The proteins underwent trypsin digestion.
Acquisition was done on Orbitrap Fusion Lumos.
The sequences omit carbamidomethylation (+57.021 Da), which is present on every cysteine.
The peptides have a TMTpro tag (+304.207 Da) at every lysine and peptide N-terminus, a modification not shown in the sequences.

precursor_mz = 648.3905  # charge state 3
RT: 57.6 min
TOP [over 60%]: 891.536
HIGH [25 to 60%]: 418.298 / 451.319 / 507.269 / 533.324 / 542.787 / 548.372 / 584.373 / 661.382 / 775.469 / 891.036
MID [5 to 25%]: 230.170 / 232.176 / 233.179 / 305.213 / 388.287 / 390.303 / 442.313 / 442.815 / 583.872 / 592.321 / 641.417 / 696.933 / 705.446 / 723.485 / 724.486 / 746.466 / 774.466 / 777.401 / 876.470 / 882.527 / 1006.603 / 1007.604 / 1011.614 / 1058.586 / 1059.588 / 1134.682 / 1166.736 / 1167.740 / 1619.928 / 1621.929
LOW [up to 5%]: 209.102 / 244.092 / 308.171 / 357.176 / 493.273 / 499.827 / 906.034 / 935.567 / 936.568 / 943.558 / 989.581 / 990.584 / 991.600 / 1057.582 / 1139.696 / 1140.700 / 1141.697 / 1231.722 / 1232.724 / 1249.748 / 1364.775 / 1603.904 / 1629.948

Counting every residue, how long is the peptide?
Peptide length = 14 residues.

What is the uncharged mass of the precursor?
Multiplying (m/z − 1.00728) by 3 gives a neutral mass of 1942.150 Da.

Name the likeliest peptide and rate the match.
1) SADAAGVHAVIVPK (0.99)

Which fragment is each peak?
548.372 y2, 507.269 b8++, 542.787 b9++, 451.319 y1, 305.213 cleaved tag, 592.321 b10++, 876.470 b7, 777.401 b6, 308.171 internal-VHA
Apparently also in the isolation window: LDQLPADKK, 3+, precursor 647.40. Ions: 533.324 b2, 661.382 b3, 774.466 b4, 1057.582 b7, 1166.736 y5